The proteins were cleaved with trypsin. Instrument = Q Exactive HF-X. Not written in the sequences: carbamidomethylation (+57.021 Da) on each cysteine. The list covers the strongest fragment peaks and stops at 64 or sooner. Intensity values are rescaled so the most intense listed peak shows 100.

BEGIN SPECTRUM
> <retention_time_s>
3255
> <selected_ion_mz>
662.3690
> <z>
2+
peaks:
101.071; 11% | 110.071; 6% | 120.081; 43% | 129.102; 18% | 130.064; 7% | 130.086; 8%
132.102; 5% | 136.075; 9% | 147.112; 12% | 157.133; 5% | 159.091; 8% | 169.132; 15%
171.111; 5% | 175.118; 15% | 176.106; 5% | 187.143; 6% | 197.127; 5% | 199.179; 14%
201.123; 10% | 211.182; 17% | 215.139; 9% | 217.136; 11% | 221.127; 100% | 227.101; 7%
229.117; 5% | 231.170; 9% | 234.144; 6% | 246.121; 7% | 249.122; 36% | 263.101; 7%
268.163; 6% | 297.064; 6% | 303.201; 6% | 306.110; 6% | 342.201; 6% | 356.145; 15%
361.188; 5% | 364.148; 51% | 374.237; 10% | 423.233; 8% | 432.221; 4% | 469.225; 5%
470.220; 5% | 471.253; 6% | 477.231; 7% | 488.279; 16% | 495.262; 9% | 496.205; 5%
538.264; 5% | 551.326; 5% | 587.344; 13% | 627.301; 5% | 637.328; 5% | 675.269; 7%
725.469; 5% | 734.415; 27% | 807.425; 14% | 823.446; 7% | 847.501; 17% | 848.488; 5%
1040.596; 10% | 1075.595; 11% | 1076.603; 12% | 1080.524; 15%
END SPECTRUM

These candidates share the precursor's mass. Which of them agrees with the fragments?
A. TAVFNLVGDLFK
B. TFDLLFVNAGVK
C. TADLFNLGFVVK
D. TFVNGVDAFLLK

Candidate B, TFDLLFVNAGVK. The number of matched b and y ions is 1 for A, 10 for B, 1 for C and 3 for D.

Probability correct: 99%
Marked peaks: {"221.13": "a2", "364.15": "b3", "120.08": "imm(F)", "249.12": "b2", "734.42": "y7", "129.10": "y1-H2O", "847.50": "y8", "488.28": "y5", "587.34": "y6", "147.11": "y1", "374.24": "y4", "201.12": "int(DL-CO)", "130.09": "y1-NH3", "477.23": "b4", "263.10": "int(FD)", "471.25": "y5-NH3", "342.20": "int(DLL)", "303.20": "y3", "229.12": "int(DL)", "432.22": "int(FVNA)"}